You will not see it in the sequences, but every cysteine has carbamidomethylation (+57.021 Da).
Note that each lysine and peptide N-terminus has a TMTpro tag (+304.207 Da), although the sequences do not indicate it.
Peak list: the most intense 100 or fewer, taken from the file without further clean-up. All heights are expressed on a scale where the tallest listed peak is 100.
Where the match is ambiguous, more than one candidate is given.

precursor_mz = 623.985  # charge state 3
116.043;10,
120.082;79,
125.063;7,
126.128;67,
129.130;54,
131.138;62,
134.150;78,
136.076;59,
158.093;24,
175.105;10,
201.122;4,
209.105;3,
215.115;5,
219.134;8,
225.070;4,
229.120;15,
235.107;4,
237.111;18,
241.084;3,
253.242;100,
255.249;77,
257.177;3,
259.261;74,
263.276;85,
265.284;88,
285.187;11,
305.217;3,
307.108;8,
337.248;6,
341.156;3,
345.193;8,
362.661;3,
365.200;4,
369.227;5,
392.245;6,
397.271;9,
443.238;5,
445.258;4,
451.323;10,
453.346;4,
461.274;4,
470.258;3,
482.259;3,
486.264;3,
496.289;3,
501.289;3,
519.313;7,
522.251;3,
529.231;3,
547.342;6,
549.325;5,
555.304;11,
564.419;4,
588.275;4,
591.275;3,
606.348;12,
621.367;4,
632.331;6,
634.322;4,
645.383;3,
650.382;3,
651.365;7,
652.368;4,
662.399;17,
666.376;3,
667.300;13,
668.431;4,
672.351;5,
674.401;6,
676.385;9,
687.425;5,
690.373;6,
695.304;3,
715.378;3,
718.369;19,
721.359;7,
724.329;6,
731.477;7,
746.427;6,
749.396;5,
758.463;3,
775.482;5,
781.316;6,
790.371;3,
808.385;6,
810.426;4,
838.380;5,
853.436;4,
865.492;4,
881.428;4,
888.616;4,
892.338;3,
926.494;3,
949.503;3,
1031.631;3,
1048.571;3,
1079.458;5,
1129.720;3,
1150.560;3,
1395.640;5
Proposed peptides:
1) SCDGNQELLNFLR: 0.99
Molecular formula: C73[13C]7H129N21[15N]2O26S; Monoisotopic mass: 1868.9375 Da; Matched intensity: 32%; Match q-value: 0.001; Neutral mass: 1868.933 Da
Peaks accounted for: 549.325 y4, 662.399 y5, 775.482 y6, 392.245 b1, 667.300 b3, 724.329 b4, 838.380 b5, 158.093 y1-NH3, 645.383 y5-NH3, 758.463 y6-NH3, 120.082 Imm-F, 305.217 cleaved tag, 126.128 reporter ion, 129.130 reporter ion, 131.138 reporter ion, 134.150 reporter ion

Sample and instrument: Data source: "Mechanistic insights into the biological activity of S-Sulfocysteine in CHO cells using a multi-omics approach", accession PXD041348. The sample under study is from Cricetulus griseus. Recorded for this sample: run type: fraction series; strain: CHO-K1 GS; material: cells; extract: tryptic peptides, high pH reversed-phase fraction; fraction: fraction 3. Cleaved with trypsin. Note that the instrument was timsTOF Pro.